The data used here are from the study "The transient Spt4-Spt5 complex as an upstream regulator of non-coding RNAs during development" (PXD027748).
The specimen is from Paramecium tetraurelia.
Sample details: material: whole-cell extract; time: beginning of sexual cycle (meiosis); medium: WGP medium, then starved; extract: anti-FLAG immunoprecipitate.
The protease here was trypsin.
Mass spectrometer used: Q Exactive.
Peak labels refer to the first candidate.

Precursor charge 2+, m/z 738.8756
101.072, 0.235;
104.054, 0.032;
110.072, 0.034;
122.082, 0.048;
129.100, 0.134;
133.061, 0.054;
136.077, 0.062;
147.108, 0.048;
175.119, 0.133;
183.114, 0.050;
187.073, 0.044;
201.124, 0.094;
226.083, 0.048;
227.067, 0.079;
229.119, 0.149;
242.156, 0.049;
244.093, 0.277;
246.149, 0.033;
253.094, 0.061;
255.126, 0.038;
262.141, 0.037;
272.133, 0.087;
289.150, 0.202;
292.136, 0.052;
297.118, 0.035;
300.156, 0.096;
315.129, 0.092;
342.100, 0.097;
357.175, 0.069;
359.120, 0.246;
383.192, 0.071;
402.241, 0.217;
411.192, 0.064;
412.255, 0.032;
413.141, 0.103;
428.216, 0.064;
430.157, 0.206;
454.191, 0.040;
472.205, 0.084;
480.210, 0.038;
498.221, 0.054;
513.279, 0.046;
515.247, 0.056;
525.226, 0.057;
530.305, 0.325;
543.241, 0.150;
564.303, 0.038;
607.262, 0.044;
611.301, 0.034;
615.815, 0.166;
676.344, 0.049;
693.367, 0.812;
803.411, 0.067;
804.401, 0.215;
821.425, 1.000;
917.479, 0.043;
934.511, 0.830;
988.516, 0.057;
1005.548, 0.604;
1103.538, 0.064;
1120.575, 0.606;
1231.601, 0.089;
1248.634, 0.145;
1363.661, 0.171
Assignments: 175.119 y_1 +R; 530.305 y_4 +QLN; 693.367 y_5 +Y; 821.425 y_6 +Q; 934.511 y_7 +L; 1005.548 y_8 +A; 1120.575 y_9 +D; 1248.634 y_10 +Q; 1363.661 y_11 +D; 229.119 b_2 +ID; 357.175 b_3 +Q; 472.205 b_4 +D; 543.241 b_5 +A; 272.133 y_2-17; 513.279 y_4-17; 676.344 y_5-17; 804.401 y_6-17; 917.479 y_7-17; 988.516 y_8-17; 1103.538 y_9-17; 1231.601 y_10-17; 615.815 y_10-18(2+); 454.191 b_4-18; 525.226 b_5-18; 201.124 a_2; 515.247 a_5; 187.073 int(DA); 244.093 int(DQ); 300.156 int(DAL); 315.129 int(QDA); 359.120 int(DQD); 428.216 int(QDAL); 430.157 int(DQDA); 101.072 imm(Q); 136.077 imm(Y)
Proposed peptide: IDQDALQYQLNR
Estimated confidence: firm
Theoretical neutral mass: 1475.7369 Da; Precursor error: -0.1 ppm; Intensity explained: 80%; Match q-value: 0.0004; Species: Paramecium tetraurelia; Residues whose order the peaks leave open: Q9-N11